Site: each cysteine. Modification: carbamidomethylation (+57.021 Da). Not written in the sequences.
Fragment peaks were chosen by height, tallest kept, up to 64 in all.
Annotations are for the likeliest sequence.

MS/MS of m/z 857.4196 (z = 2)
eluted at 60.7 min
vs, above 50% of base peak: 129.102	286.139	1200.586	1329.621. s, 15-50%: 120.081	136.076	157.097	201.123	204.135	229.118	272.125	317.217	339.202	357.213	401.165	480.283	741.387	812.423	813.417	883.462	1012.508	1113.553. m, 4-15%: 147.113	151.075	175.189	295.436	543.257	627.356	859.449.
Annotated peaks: 286.139 -> b3; 1200.586 -> y11; 129.102 -> y1-H2O; 1329.621 -> y12; 883.462 -> y8; 229.118 -> b2; 272.125 -> internal DGV; 480.283 -> y4; 1113.553 -> y10; 317.217 -> y3; 1012.508 -> y9; 204.135 -> y2; 120.081 -> imm. F; 401.165 -> internal DGVE; 812.423 -> y7; 741.387 -> y6; 157.097 -> internal GV; 136.076 -> imm. Y; 201.123 -> a2; 627.356 -> y5; 147.113 -> y1
Matches:
1. IDGVESTEAANFYLGK [confident, 99%]
Chemical formula: C76H116N18O27 | Monoisotopic mass: 1712.8257 Da | Mass error: -0.6 ppm | Protein: Ribosomal protein L35Ae (ASPBRDRAFT_26215, A0A1L9UVP2) | Species: Aspergillus brasiliensis | Order not shown by the fragments: I1-D2

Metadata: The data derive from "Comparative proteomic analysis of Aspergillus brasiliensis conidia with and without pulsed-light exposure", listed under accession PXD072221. The sample under study is from Aspergillus brasiliensis CBS 101740. Sample conditions: strain: CBS 101740; material: conidia; treatment: untreated control; dose: 0 J/cm2. Protease: trypsin. The peptides were measured on Q Exactive HF.